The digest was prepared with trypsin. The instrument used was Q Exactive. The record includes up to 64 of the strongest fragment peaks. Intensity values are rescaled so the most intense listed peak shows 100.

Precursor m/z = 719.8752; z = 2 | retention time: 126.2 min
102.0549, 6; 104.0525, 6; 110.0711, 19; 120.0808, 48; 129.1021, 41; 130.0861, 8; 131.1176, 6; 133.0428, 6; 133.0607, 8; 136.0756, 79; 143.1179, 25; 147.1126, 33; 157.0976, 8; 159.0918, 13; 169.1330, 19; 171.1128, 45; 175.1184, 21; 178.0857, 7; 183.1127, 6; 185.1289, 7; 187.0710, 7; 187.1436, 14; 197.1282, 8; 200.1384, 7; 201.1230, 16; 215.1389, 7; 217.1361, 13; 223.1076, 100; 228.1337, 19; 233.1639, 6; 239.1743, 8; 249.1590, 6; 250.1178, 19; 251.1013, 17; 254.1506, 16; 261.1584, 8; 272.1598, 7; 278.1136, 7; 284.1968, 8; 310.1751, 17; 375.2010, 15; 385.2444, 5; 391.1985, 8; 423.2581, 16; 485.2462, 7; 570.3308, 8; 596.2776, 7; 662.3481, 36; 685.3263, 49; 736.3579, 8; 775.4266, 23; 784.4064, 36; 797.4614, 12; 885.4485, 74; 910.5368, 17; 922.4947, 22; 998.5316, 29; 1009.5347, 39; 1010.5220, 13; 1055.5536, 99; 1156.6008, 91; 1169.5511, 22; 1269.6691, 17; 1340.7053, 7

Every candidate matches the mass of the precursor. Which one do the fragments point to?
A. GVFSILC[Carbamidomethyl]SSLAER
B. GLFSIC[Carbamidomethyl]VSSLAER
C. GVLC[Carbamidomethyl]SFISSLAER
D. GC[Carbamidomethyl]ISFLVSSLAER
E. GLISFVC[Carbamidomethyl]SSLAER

Answer: C, GVLC[Carbamidomethyl]SFISSLAER.

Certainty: 0.98
Assigned peaks:
102.0549,Imm-E
120.0808,Imm-F
129.1021,a2+
133.0428,Imm-C(cam)
157.0976,b2+
175.1184,y1+
375.2010,y3+
662.3481,y6+
775.4266,y7+
922.4947,y8+
1009.5347,y9+
1169.5511,y10+
Likely also present: VALTGLTVAEYFR/2 at m/z 720.40, with b2+ 171.1128, b3+ 284.1968, b4+ 385.2444, y5+ 685.3263, y7+ 885.4485, y8+ 998.5316, y9+ 1055.5536, y10+ 1156.6008